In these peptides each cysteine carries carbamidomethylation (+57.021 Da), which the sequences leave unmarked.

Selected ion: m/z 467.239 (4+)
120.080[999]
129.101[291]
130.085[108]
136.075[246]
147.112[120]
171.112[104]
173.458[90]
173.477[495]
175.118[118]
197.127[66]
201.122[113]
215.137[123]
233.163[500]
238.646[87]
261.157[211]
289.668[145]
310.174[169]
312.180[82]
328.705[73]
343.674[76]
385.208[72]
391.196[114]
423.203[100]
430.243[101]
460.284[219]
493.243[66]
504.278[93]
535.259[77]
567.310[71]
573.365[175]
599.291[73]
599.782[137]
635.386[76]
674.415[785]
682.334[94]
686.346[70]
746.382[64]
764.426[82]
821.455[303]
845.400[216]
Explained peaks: [(120.080, "immonium F"), (129.101, "y1-H2O"), (130.085, "y1-NH3"), (136.075, "immonium Y"), (147.112, "y1"), (310.174, "y2"), (391.196, "b3"), (423.203, "y6(2+)"), (504.278, "b4"), (535.259, "y8-H2O(2+)"), (567.310, "y4"), (599.291, "y9-H2O(2+)"), (599.782, "y9-NH3(2+)"), (682.334, "y5"), (845.400, "y6")]
Rank 1: FKDIFQEIYDKEYK
Confidence: 99%
Elemental formula: C89H128N18O26
Theoretical neutral mass: 1864.9247 Da
Intensity explained: 40%
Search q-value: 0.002
Residues whose order the peaks leave open: F1-D3, F5-I8, K11-E12

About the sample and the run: Taxonomy: Labeo rohita. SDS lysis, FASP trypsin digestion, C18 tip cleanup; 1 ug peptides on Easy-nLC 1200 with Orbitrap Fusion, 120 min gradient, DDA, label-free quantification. Conditions of this sample: material: intestine tissue; treatment: vehicle (PBS injection); time: 48 hours post infection. Proteolysis was carried out with trypsin. Mass spectrometer: Orbitrap Fusion. Fragmentation method: HCD.